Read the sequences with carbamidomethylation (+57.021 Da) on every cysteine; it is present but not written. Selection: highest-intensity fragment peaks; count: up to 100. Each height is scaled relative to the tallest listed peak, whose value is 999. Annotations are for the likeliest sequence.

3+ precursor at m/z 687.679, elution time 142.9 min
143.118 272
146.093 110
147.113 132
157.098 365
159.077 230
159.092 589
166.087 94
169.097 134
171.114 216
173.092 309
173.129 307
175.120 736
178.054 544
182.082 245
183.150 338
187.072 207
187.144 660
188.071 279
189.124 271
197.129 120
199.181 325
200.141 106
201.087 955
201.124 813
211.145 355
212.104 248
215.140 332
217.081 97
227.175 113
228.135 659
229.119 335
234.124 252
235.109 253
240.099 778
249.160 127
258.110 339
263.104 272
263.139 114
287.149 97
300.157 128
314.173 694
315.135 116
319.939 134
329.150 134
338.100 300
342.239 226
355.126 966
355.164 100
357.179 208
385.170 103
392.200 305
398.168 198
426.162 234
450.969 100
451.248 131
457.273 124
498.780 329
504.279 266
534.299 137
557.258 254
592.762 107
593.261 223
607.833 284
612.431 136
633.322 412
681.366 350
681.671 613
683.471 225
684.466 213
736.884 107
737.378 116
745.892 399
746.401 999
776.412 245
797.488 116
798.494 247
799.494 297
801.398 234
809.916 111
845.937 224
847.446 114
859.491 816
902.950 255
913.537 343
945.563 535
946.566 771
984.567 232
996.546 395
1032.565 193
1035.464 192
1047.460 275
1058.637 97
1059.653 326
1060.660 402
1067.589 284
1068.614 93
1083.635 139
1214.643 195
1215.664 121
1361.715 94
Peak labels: y1 +R = 175.120; y4 +TID = 504.279; y5 +E = 633.322; y6 +L = 746.401; y7 +L = 859.491; y8 +H = 996.546; y8++ = 498.780; y9 +A = 1067.589; y9++ = 534.299; y10 +F = 1214.643; y10++ = 607.833; y11 +F = 1361.715; y11++ = 681.366; y12++ +E = 745.892; y13++ +Q = 809.916; y15++ +DA = 902.950; y12-H2O++ = 736.884; y12-NH3++ = 737.378; y13-NH3++ = 801.398; b2-NH3 = 240.099; b3-NH3 = 355.126; b4-NH3 = 426.162; b9-H2O = 1047.460; b10-H2O++ = 592.762; b10-NH3++ = 593.261; precursor-H2O+++ = 681.671
Ranking:
* QQDAQEFFAHLLETIDR (confidence 0.99)
Chemical formula: C91H137N25O30 | Monoisotopic mass: 2059.9963 Da | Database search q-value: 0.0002 | Source protein: Ubiquitin carboxyl-terminal hydrolase (NEMVEDRAFT_v1g78936, A7REZ3) | Observed mass: 2060.015 Da

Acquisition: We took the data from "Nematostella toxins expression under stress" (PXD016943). The material is from Nematostella vectensis. Sample details: material: whole polyps (3 females pooled); strain: North Carolina population; treatment: control (20 °C, normal conditions). Protein cleavage by trypsin. Acquisition: HCD on Q Exactive.